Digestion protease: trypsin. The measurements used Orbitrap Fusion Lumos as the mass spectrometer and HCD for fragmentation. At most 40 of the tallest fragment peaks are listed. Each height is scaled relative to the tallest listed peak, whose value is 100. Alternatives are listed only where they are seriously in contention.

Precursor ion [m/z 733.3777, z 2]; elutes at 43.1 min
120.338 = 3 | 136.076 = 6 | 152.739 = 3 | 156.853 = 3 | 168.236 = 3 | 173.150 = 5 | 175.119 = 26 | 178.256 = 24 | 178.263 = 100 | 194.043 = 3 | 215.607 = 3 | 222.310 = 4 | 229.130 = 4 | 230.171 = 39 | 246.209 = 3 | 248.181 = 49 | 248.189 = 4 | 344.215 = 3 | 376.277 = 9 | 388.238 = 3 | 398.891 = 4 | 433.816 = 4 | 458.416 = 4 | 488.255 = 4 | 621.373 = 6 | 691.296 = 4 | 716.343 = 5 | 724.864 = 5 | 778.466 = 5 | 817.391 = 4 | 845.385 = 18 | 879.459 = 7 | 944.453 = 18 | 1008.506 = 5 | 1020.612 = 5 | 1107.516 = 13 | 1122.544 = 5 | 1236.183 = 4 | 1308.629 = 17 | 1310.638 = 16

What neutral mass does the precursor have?
Multiplying (m/z − 1.00728) by 2 gives a neutral mass of 1464.741 Da.

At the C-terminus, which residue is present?
It is arginine (R).

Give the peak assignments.
136.076 (immonium Y), 175.119 (y1), 229.130 (y2-NH3), 230.171 (cleaved tag), 344.215 (b1), 621.373 (y5), 716.343 (b4), 724.864 (parent-NH3^2), 817.391 (a5), 845.385 (b5), 879.459 (y7), 944.453 (b6), 1008.506 (y8), 1107.516 (b7), 1122.544 (y9)

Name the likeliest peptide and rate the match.
[TMT6plex]-NNEEEVYLAR 0.99

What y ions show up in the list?
y1, y5, y7, y8 and y9.

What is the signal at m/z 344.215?
The peak at m/z 344.215 comes from b1, that is, the first residue (N), charge 1+.

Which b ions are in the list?
b1, b4, b5, b6 and b7.